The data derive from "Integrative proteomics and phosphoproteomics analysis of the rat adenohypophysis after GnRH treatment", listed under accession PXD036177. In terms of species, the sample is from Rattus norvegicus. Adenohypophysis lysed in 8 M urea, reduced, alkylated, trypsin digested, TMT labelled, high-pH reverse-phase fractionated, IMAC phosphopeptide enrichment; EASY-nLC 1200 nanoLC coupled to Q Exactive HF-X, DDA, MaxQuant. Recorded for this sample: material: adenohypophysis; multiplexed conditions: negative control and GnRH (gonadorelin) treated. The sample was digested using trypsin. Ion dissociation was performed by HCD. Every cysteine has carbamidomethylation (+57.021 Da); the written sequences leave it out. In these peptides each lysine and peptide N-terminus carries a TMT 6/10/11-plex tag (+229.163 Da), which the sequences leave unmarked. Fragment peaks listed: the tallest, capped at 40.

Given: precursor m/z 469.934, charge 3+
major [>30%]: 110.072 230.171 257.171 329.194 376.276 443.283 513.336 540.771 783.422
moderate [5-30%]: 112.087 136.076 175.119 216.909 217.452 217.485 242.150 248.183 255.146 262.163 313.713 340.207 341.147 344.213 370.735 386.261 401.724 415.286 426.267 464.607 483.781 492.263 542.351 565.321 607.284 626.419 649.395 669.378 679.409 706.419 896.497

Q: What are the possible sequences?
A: TSFHGCIK
Certainty: firm, 98%

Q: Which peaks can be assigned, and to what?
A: H immonium = 110.072 | y1 = 376.276 | intact tag = 230.171 | b3 = 565.321 | y4 = 706.419 | y3 = 649.395

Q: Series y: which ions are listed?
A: y1, y3 and y4.

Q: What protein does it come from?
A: Basement membrane-specific heparan sulfate proteoglycan core protein (Lama1, D4A409), residues 2647 to 2654 (shared; other genes: 1).

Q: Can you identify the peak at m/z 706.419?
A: Identity of m/z 706.419: y4 - the last 4 residues (GCIK), charge 1+.

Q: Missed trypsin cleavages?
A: Count: 0.